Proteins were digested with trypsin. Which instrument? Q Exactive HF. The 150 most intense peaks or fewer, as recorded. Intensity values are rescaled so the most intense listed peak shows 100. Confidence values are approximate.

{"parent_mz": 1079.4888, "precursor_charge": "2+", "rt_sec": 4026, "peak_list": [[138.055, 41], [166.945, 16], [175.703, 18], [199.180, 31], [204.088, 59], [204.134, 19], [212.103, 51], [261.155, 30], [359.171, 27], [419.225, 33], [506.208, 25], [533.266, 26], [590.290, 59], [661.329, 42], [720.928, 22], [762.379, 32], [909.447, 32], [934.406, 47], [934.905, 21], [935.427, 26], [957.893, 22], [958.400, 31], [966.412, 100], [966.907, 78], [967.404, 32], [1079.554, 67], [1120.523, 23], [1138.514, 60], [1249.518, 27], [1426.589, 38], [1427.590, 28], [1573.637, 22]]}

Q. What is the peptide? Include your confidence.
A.
* IIPNFM[Oxidation]C[Carbamidomethyl]QGGDFTAGNGTGGK (99%)

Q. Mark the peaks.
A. 199.180 a2, 204.134 y2, 212.103 int. PN, 261.155 y3, 359.171 int. PNF, 419.225 y5, 506.208 int. PNFM[Oxidation], 533.266 y6, 590.290 y7, 661.329 y8, 762.379 y9, 909.447 y10, 934.406 y19-CH4SO++, 934.905 y19-CH4SO++ iso1, 957.893 y19-NH3++, 958.400 y19-NH3++ iso1, 966.412 y19++, 966.907 y19++ iso1, 967.404 y19++ iso2, 1120.523 y13-H2O, 1138.514 y13, 1249.518 b11, 1426.589 y15, 1427.590 y15 iso1, 1573.637 y16

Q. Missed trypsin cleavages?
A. None present.

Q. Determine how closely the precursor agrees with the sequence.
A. m/z calculated: 1079.4882. Resulting error: +0.5 ppm.